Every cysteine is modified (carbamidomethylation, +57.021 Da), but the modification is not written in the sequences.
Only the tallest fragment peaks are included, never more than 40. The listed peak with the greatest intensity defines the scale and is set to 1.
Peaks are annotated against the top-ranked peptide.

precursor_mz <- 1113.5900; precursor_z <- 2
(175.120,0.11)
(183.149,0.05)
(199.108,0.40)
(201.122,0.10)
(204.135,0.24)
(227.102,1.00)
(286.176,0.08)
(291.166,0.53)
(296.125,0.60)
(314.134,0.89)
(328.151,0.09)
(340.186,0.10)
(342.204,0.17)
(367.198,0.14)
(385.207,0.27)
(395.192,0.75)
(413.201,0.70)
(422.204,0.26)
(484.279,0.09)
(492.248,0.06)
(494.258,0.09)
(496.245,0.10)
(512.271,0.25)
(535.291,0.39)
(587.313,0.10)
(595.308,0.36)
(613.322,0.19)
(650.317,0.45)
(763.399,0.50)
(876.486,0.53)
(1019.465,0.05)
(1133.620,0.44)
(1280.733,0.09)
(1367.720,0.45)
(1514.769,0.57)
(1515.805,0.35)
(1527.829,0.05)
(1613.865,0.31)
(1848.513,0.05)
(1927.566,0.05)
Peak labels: y(2) 204.135; y(3) 291.166; y(4) 422.204; y(5) 535.291; y(6) 650.317; y(7) 763.399; y(8) 876.486; y(11) 1133.620; y(13) 1367.720; y(14) 1514.769; y(15) 1613.865; b(2) 201.122; b(6) 613.322; b(5)-H2O 496.245; b(6)-H2O 595.308; int. TP 199.108; int. PE 227.102; int. SVV 286.176; int. PES-H2O 296.125; int. PES 314.134; int. TPE 328.151; int. LLD 342.204; int. PESV 413.201; int. PESVV 512.271
Ranking:
- VTPESVVFSFGTVLLDLMSGK 0.98
Error: +0.0 ppm
Explained intensity: 80%
Backbone bonds with an ion: 12 of 20
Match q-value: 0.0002
From protein: Serine/threonine-protein kinase BSK6 (BSK6, Q9M324)
Residues: 226-246
Organism: Arabidopsis thaliana
Measured neutral mass: 2225.165 Da

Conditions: The sample originates from Arabidopsis thaliana. The sample: strain: Col-0; material: roots; treatment: naphthyl acetic acid; dose: 5 µM; time: 3 days after treatment (17 days growth); medium: 0.3x Murashige and Skoog, 1% sucrose, liquid; extract: anti-GFP co-immunoprecipitation of crosslinked microsomes. Proteins were subjected to digestion with trypsin. The experiment used Q Exactive as its mass spectrometer.